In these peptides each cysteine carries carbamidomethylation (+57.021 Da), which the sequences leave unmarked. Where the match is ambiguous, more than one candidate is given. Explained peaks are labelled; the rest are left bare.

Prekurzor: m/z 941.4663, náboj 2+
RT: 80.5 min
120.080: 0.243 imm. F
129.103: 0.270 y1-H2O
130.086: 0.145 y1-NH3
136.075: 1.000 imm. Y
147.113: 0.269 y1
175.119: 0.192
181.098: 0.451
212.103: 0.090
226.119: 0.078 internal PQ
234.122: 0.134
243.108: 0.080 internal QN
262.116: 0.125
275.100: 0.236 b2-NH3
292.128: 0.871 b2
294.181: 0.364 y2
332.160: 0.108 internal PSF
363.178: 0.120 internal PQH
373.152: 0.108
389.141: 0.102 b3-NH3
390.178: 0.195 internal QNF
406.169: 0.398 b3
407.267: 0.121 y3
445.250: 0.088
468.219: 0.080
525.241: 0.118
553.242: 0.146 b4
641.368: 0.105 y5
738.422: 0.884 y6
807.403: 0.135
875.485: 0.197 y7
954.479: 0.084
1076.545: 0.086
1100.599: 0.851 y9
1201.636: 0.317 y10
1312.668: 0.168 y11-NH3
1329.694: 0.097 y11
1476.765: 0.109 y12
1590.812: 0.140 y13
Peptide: YQNFQTPQHPSFLFK (near certain, 99%)
Matched intensity: 82%
Cleavages seen: 11 of 14
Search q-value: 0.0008
Protein match: Galectin-3-binding protein (Lgals3bp, O70513)
Position in protein: 447-461
Organism: Rattus norvegicus
Residues whose order the peaks leave open: Y1-Q2, P7-Q8, S11-F12

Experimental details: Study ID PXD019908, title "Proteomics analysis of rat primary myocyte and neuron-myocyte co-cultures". The specimen is from Rattus norvegicus. The digestion used trypsin. Instrument: Q Exactive.